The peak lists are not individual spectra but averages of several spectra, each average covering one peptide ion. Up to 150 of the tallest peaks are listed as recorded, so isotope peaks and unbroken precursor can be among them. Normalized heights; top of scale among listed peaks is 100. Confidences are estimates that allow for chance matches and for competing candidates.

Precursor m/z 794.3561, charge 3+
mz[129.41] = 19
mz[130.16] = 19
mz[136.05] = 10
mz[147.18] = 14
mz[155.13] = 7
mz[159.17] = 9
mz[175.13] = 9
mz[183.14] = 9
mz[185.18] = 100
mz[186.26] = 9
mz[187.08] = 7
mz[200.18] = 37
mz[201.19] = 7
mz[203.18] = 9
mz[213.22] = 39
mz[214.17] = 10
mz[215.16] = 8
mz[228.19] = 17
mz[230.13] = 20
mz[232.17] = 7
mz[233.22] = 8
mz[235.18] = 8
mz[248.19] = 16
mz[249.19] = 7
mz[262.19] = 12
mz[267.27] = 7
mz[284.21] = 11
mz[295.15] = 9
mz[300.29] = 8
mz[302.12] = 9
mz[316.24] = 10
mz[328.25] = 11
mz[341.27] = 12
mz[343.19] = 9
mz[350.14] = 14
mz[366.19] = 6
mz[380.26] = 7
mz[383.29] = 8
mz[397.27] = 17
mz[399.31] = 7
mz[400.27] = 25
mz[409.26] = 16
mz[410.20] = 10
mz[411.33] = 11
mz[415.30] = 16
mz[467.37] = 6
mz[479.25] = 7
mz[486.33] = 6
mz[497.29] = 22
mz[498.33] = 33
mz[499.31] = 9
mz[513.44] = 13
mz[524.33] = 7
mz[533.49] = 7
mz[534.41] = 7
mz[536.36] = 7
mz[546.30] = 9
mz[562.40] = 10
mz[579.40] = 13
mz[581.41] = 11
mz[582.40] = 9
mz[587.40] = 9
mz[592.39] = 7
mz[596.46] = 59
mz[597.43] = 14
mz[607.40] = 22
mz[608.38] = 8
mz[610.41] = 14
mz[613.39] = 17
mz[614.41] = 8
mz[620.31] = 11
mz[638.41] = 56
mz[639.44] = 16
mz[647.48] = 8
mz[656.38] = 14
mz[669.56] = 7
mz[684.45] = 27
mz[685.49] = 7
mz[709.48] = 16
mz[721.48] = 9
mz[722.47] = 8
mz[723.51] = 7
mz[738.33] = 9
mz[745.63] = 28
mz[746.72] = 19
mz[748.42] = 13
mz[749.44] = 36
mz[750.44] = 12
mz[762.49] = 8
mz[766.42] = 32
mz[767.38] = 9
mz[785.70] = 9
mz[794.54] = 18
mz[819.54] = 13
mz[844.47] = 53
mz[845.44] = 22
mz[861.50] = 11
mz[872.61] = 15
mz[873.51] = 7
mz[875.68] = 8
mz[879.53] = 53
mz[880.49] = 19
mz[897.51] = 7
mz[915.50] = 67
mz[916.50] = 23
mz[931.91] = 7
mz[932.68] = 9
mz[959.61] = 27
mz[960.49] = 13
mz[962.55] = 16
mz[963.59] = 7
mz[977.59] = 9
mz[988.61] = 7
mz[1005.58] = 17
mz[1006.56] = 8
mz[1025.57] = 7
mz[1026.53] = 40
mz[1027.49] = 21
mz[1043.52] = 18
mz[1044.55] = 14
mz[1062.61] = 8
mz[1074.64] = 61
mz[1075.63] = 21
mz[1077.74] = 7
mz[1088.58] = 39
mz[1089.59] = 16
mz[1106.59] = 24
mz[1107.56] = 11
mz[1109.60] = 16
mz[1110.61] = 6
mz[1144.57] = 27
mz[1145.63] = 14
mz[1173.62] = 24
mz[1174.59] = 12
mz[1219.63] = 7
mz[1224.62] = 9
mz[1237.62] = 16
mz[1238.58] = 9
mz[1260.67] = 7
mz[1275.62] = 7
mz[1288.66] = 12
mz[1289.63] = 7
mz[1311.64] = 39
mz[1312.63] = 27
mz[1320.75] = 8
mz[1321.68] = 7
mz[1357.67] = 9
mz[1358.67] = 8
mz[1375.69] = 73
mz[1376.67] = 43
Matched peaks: 147.18 (y1 +K), 248.19 (y2 +T), 411.33 (y3 +Y), 498.33 (y4 +S), 613.39 (y5 +D), 684.45 (y6 +A), 844.47 (y7 +C[Carbamidomethyl]), 915.50 (y8 +A), 1043.52 (y9 +Q), 1144.57 (y10 +T), 1275.62 (y11 +M), 638.41 (y11^2), 1077.74 (y18^2), 228.19 (b2 +NL), 341.27 (b3 +L), 607.40 (b5 +EH), 819.54 (b7 +PD), 1005.58 (b8 +W), 1106.59 (b9 +T), 1237.62 (b10 +M), 130.16 (y1-NH3), 897.51 (y8-H2O), 1025.57 (y9-H2O), 1026.53 (y9-NH3), 988.61 (b8-NH3), 1088.58 (b9-H2O), 1219.63 (b10-H2O), 1320.75 (b11-H2O), 200.18 (a2), 579.40 (a5), 136.05 (imm. Y), 159.17 (imm. W), 499.31 (y4 13C), 608.38 (b5 13C), 614.41 (y5 13C), 685.49 (y6 13C), 845.44 (y7 13C), 916.50 (y8 13C), 1006.56 (b8 13C), 1027.49 (y9-NH3 13C), 1044.55 (y9 13C), 1107.56 (b9 13C), 1145.63 (y10 13C), 1238.58 (b10 13C)
Candidate peptides:
1. NLLEHPDWTMTQAC[Carbamidomethyl]ADSYTK (prob. 99%)
PTMs: carbamidomethylation on C14; Monoisotopic mass: 2380.0464 Da; Bond coverage: 16 of 19

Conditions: The sample analysed here came from Zea mays. Method used for fragmentation: HCD. Fragment masses are of low resolution, good to about 0.5 m/z.